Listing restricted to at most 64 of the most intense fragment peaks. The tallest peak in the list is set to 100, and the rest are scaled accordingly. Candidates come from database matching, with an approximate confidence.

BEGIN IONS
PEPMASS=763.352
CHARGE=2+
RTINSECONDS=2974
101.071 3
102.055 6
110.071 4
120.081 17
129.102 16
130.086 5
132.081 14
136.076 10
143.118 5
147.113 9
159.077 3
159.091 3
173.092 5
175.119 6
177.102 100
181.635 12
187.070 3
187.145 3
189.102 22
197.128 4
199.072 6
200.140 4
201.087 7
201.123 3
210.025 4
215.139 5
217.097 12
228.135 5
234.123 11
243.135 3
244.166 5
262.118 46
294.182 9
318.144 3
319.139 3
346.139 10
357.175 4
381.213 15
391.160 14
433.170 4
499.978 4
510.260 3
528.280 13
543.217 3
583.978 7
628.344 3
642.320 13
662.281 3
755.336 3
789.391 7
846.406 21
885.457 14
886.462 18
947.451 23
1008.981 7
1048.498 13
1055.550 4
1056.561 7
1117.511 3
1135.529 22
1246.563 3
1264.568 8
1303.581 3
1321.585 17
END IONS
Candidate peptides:
1) [Carbamidomethyl]-FGESTTGFNFSFK: 0.80
2) something unlisted: 0.20
Precursor neutral mass: 1524.689 Da
Peak identities: y1 147.113, y2 294.182, y3 381.213, y4 528.280, y5 642.320, y6 789.391, y7 846.406, y8 947.451, y9 1048.498, y10 1135.529, y11 1264.568, y12 1321.585, b2 262.118, b3 391.160, y1-18 129.102, y1-17 130.086, y4-18 510.260, y10-18 1117.511, y11-18 1246.563, y12-18 1303.581, b6-18 662.281, a1 177.102, a2 234.123, int TG 159.077, int GE 187.070, int GFN 319.139, immonium E 102.055, immonium F 120.081

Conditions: Sampled organism(s): Mus musculus. Conditions of this sample: material: keratinocytes; genotype: Cre-inducible TurboID-MAP3K1 transgenic. Proteolytic enzyme: trypsin. Instrument: Orbitrap Eclipse; fragmentation: HCD.